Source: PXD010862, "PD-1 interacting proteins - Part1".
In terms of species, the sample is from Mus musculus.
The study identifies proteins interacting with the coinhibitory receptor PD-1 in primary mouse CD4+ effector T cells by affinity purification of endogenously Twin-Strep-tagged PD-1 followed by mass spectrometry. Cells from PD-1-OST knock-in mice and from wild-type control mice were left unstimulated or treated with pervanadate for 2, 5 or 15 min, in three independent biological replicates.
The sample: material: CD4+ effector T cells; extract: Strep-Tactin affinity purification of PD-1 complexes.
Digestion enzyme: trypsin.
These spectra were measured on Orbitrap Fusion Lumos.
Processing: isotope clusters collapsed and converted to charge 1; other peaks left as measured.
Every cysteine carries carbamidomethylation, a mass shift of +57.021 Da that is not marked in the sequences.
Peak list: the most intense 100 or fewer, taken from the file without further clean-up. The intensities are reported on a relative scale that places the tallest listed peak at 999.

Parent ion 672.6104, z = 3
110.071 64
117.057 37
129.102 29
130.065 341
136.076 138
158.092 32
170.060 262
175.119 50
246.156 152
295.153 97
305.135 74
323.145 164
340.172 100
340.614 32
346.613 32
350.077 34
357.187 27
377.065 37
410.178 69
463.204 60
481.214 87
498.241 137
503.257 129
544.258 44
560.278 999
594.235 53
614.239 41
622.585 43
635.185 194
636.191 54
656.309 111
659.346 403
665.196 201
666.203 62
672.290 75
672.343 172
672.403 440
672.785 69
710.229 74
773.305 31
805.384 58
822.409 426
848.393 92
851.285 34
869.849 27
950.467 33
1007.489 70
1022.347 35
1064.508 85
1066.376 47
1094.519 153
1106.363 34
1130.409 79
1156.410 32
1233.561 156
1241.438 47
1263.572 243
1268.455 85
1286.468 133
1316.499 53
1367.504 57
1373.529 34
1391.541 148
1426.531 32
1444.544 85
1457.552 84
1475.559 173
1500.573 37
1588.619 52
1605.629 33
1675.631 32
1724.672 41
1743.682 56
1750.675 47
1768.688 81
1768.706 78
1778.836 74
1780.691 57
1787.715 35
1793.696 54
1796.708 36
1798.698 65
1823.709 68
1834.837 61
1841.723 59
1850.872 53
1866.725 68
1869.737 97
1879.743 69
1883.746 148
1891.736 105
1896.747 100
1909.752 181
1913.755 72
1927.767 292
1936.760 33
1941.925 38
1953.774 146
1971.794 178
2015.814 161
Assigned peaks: -
Leading candidate: no confident match